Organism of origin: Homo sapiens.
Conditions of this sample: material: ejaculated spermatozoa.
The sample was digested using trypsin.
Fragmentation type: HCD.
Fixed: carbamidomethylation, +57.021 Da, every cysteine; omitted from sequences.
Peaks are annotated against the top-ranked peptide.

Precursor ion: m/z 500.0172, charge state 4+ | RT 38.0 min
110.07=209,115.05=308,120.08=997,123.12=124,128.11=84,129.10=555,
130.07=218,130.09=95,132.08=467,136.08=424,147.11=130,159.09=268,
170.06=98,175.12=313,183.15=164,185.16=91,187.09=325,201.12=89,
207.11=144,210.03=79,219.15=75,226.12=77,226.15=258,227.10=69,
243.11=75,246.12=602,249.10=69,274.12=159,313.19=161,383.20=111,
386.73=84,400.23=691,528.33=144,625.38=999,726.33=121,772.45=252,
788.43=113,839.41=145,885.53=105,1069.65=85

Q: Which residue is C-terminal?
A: Arginine, symbol R.

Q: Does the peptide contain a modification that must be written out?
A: The answer is no.

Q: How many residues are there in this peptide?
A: It contains 16 residues.

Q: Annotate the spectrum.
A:
175.12	y1 +R
400.23	y3 +PQ
528.33	y4 +K
625.38	y5 +P
313.19	y5^2
772.45	y6 +F
386.73	y6^2
885.53	y7 +L
1069.65	y9 +AL
274.12	b2 +SW
383.20	y3-NH3
246.12	a2
226.12	int(PQ)
226.15	int(PK)
243.11	int(NQ)
110.07	immonium H
120.08	immonium F
159.09	immonium W

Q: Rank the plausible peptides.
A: SWNQQHFALLFPKPQR 99%

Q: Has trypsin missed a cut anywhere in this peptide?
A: No, none.

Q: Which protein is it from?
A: Cylicin-2 (CYLC2, Q14093), residues 27 to 42.

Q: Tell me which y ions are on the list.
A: y1, y3, y4, y5, y6, y7 and y9.